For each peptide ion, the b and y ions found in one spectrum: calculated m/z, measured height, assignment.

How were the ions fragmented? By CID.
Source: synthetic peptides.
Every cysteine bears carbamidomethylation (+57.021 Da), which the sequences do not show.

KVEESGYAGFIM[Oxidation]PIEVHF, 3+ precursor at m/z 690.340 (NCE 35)
952.47 [999] [b17(2+)], 741.39 [627] [y6], 664.81 [529] [b12(2+)], 888.43 [372] [y7], 591.30 [248] [b11(2+)], 444.72 [210] [y7(2+)], 1068.50 [177] [b10], 501.26 [142] [y8(2+)], 371.20 [123] [y6(2+)], 769.88 [98] [b14(2+)]
357.21 [92] [b3], 531.26 [85] [y4], 1001.51 [81] [y8], 534.75 [79] [b10(2+)], 1181.58 [76] [b11], 921.42 [71] [y16(2+)], 921.43 [71] [b9], 603.30 [68] [y10(2+)], 638.82 [66] [y11(2+)], 793.37 [62] [b7]
834.40 [57] [b15(2+)], 574.79 [54] [y9(2+)], 883.94 [53] [b16(2+)], 864.41 [51] [b8], 1328.62 [46] [b12], 486.26 [43] [b4], 644.34 [41] [y5], 402.21 [33] [y3], 720.36 [30] [y12(2+)], 303.15 [27] [y2]
573.29 [22] [b5], 630.31 [16] [b6], 713.34 [14] [b13(2+)], 461.22 [13] [b9(2+)], 856.90 [13] [y15(2+)], 792.38 [10] [y14(2+)], 970.96 [9] [y17(2+)], 1205.60 [9] [y10], 228.17 [8] [b2], 397.19 [5] [b7(2+)]
1148.58 [4] [y9], 432.71 [4] [b8(2+)], 266.13 [4] [y4(2+)], 287.15 [2] [b5(2+)], 1276.64 [2] [y11], 1425.67 [1] [b13]

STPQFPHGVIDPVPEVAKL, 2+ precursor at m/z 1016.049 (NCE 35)
922.01 [999] [y17(2+)], 852.40 [838] [b8], 852.52 [838] [y8], 1179.58 [762] [b11], 1179.70 [762] [y11], 1470.83 [477] [y14], 1375.70 [434] [b13], 656.40 [330] [y6], 950.50 [241] [b18(2+)], 886.45 [183] [b17(2+)]
967.55 [181] [y9], 951.47 [176] [b9], 1236.72 [155] [y12], 972.53 [141] [y18(2+)], 1080.63 [128] [y10], 809.45 [119] [y15(2+)], 1064.55 [101] [b10], 795.38 [70] [b7], 1700.86 [65] [b16], 755.47 [59] [y7]
1373.78 [52] [y13], 1601.80 [52] [b15], 1771.90 [50] [b17], 687.39 [45] [y13(2+)], 873.48 [44] [y16(2+)], 658.32 [42] [b6], 430.30 [40] [y4], 801.40 [40] [b15(2+)], 1472.75 [32] [b14], 561.27 [29] [b5]
1617.90 [29] [y15], 331.23 [21] [y3], 688.35 [19] [b13(2+)], 1276.63 [16] [b12], 1745.96 [13] [y16], 590.29 [12] [b11(2+)], 590.35 [12] [y11(2+)], 559.34 [12] [y5], 414.20 [11] [b4], 484.28 [11] [y9(2+)]
476.24 [7] [b9(2+)], 286.14 [1] [b3], 1843.01 [1] [y17]

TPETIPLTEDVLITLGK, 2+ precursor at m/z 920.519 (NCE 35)
1298.76 [999] [y12], 542.28 [98] [b5], 1088.62 [38] [y10], 649.88 [38] [y12(2+)], 1411.84 [35] [y13], 429.20 [34] [b4], 418.27 [24] [y4], 987.57 [23] [y9], 1512.89 [22] [y14], 328.15 [18] [b3]
1422.77 [17] [b13], 1201.70 [17] [y11], 858.53 [16] [y8], 870.00 [16] [y16(2+)], 1309.69 [15] [b12], 743.50 [13] [y7], 706.42 [13] [y13(2+)], 982.51 [11] [b9], 531.35 [11] [y5], 644.43 [10] [y6]
1196.60 [8] [b11], 1641.93 [8] [y15], 752.42 [7] [b7], 853.47 [7] [b8], 1097.54 [7] [b10], 317.22 [4] [y3], 821.47 [3] [y15(2+)], 1636.90 [2] [b15], 1693.93 [2] [b16], 1523.82 [2] [b14]
756.95 [1] [y14(2+)], 639.33 [1] [b6], 601.36 [1] [y11(2+)]